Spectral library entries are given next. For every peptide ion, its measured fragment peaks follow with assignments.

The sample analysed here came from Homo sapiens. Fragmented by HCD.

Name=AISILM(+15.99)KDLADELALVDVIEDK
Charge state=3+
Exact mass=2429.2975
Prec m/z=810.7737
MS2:
102.055; 126 (Imm-E)
120.081; 275
129.102; 368 (y1-H2O)
130.086; 138 (y1-NH3)
136.076; 132
143.118; 71
147.113; 223 (y1)
157.134; 1000 (a2)
173.129; 228 (internal-IS-CO)
180.102; 69
185.129; 556 (b2)
185.165; 159 (internal-LV-CO)
187.072; 95 (internal-AD)
187.108; 115 (internal-VD-CO)
197.129; 76
201.124; 215 (internal-IS)
213.160; 118 (internal-LV)
215.103; 179 (internal-VD)
215.139; 124 (internal-EL-CO)
226.119; 88
243.134; 161 (internal-EL)
244.130; 96 (y2-H2O)
245.077; 229 (internal-DE)
254.150; 280 (b3-H2O)
262.140; 398 (y2)
272.160; 210 (b3)
276.137; 75 (internal-M(+15.99)K)
314.171; 210 (internal-ELA)
314.208; 81 (internal-ISI)
316.114; 81 (internal-ADE)
328.187; 296 (internal-LVD)
339.239; 71
358.161; 189 (internal-DEL)
367.234; 239 (b4-H2O)
373.172; 424 (y3-H2O)
385.247; 108 (b4)
391.183; 290 (y3)
399.224; 169 (internal-ALVD)
399.263; 76
427.255; 152 (internal-ELAL)
429.197; 80 (internal-LADE)
457.229; 87 (internal-DVIE)
498.284; 89
504.265; 396 (y4)
543.278; 77
594.320; 100 (b11++)
603.335; 252 (y5)
658.842; 102 (b12++)
672.318; 130
690.309; 70
704.364; 92
718.362; 439 (y6)
803.394; 107
817.431; 507 (y7)
819.338; 88
888.486; 193 (b8)
930.515; 370 (y8)
932.428; 108
1001.555; 410
1003.518; 133
1114.639; 65 (y10)
1132.560; 78
1187.636; 65 (b11)
1316.674; 65 (b12)
$$$$
Probability: 99%

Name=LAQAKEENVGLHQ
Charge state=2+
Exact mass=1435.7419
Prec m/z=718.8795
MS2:
101.071; 410 (Imm-Q)
102.055; 45 (Imm-E)
106.050; 37
110.072; 1000 (Imm-H)
129.102; 563
130.050; 131 (y1-NH3)
136.077; 43
137.116; 524
147.076; 254 (y1)
147.113; 40
156.077; 59
157.133; 136 (a2)
175.119; 33
181.140; 54
183.077; 37
185.128; 183 (b2)
187.072; 52
187.144; 119
200.103; 66 (internal-AQ)
200.138; 48 (internal-AK)
207.113; 39
215.139; 123
223.156; 34 (internal-LH-CO)
224.149; 51
249.098; 46
251.151; 40 (internal-LH)
266.124; 48 (y2-H2O)
267.108; 35 (y2-NH3)
272.188; 34
284.135; 624 (y2)
313.186; 305 (b3)
384.223; 147 (b4)
390.211; 62
397.218; 40 (y3)
454.242; 266 (y4)
527.265; 41 (y9++)
530.239; 42
534.255; 559
553.305; 44 (y5)
609.301; 46
618.309; 195 (y11-NH3++)
618.802; 73
626.810; 40 (y11++)
627.310; 40 (y11++ iso1)
632.351; 43
641.360; 46 (b6)
646.340; 53
662.338; 71 (y12++)
667.345; 58 (y6)
709.867; 65 (parent-H2O++)
756.394; 44
779.368; 44 (y7-NH3)
850.911; 34
854.411; 67
907.431; 66 (y8-H2O)
925.430; 170 (y8)
969.495; 52
1036.496; 39 (y9-NH3)
1053.535; 190 (y9)
1124.555; 201 (y10)
1153.618; 71 (b11)
1235.614; 45 (y11-NH3)
1305.204; 38
1332.423; 41
$$$$
Probability: 99%